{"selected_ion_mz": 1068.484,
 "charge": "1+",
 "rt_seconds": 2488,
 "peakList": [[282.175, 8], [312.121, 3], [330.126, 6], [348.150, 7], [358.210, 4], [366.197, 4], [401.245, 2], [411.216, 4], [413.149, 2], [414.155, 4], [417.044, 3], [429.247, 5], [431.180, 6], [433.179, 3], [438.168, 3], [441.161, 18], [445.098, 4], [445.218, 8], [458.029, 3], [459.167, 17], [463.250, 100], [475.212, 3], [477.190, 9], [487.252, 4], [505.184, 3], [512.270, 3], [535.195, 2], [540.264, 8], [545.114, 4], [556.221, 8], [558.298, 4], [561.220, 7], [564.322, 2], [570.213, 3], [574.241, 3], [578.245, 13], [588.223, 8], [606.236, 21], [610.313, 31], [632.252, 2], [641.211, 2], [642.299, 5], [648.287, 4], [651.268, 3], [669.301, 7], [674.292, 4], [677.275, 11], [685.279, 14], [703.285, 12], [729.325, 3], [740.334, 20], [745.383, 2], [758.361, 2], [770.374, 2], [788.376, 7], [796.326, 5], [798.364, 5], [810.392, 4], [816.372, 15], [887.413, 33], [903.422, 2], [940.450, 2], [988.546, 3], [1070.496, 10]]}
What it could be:
* EEAEFPIAY [99%]
Elemental formula: C50H69N9O17 | Calculated monoisotopic mass: 1067.4811 Da | Share of listed intensity explained: 65% | Bonds covered: 7 of 8 | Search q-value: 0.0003 | Organism: Homo sapiens
Identified fragments:
- y3, 366.20
- y4, 463.25
- y5, 610.31
- y7, 810.39
- b3, 330.13
- b4, 459.17
- b5, 606.24
- b6, 703.29
- b7, 816.37
- b8, 887.41
- b4-18, 441.16
- b5-18, 588.22
- b6-18, 685.28
- b7-18, 798.36
- a5, 578.25
- a7, 788.38
- int(PIA), 282.18
- int(AEF), 348.15
- int(FPI), 358.21
- int(FPIA), 429.25
- int(EAEF), 477.19
- int(EFPI), 487.25

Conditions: Species: Homo sapiens. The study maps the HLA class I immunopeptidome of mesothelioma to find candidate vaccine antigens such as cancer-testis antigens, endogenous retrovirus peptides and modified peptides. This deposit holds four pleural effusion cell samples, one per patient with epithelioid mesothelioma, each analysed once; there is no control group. Sample conditions: material: pleural effusion cells; clinical group: epithelioid malignant pleural mesothelioma; extract: HLA class I peptides (W6/32 immunoprecipitation). Protease: none. The mass spectrometer used for acquisition was Bruker Daltonics timsTOF series.